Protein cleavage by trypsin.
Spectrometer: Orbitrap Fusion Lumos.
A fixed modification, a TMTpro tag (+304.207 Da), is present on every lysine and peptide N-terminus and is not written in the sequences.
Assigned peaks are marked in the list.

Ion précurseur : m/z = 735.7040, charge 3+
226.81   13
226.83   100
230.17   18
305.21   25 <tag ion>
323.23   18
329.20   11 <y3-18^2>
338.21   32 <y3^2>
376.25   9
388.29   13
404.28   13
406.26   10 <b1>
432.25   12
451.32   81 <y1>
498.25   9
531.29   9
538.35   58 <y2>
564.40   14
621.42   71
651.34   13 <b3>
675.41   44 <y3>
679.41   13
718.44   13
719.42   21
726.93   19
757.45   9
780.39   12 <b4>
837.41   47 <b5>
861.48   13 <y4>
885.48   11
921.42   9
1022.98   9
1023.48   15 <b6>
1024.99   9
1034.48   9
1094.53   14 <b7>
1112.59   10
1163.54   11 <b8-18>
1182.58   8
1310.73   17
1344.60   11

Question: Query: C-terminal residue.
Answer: K (lysine).

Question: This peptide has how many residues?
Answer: Length: 13 residues.

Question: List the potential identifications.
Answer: TMNEGWASYWHSK - confident

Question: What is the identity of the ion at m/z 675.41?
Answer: The ion y3 gives the peak at m/z 675.41; it corresponds to the last 3 residues (HSK), charge 1+.

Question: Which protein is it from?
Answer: Putative sporulation protein R (Bd0231, Q6MR68), residues 268 to 280.

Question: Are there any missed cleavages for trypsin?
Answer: No.

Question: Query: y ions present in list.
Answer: y1, y2, y3 and y4.